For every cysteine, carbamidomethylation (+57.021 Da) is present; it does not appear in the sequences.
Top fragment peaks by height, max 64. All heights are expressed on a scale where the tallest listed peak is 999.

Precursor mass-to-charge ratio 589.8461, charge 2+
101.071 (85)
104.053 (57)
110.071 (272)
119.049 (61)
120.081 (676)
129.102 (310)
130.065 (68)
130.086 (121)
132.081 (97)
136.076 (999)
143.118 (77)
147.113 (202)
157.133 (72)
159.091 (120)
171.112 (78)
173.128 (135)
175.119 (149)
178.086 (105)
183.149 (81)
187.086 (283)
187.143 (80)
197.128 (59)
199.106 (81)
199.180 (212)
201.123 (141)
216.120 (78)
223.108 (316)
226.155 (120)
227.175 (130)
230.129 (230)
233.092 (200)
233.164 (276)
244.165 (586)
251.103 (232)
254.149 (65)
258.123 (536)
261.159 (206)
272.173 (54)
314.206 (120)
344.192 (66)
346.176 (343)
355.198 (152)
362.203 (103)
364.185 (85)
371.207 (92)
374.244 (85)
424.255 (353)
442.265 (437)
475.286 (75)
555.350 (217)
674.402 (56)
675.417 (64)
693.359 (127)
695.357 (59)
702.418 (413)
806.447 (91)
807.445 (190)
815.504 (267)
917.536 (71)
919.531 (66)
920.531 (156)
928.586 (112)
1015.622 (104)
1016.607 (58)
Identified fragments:
- 120.081: immonium F
- 129.102: y1-H2O
- 130.086: y1-NH3
- 136.076: immonium Y
- 147.113: y1
- 171.112: int. PT-CO
- 173.128: int. SL-CO
- 199.106: int. PT
- 199.180: int. LL-CO
- 201.123: int. SL
- 223.108: a2
- 226.155: y2-H2O
- 227.175: int. LL
- 233.092: b2-H2O
- 233.164: int. LF-CO
- 244.165: y2
- 251.103: b2
- 261.159: int. LF
- 314.206: int. SLL
- 346.176: b3-H2O
- 364.185: b3
- 374.244: int. LLF
- 424.255: y4-H2O
- 442.265: y4
- 555.350: y5
- 702.418: y6
- 815.504: y7
- 928.586: y8
- 1015.622: y9
Matches:
1. YSLLFLPTPK	99%
Modified residues: none
Mass error: +2.5 ppm
Bonds covered: 8 of 9
Protein: Protein dispatched homolog 2 (DISP2, A7MBM2)
Precursor neutral mass: 1177.678 Da

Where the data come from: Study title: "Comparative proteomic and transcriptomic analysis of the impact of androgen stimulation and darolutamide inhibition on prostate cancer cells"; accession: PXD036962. The sample was taken from Homo sapiens. Sample details: strain: VCaP; material: prostate cancer cell line. Digestion protease: trypsin. Setup: Q Exactive Plus, HCD.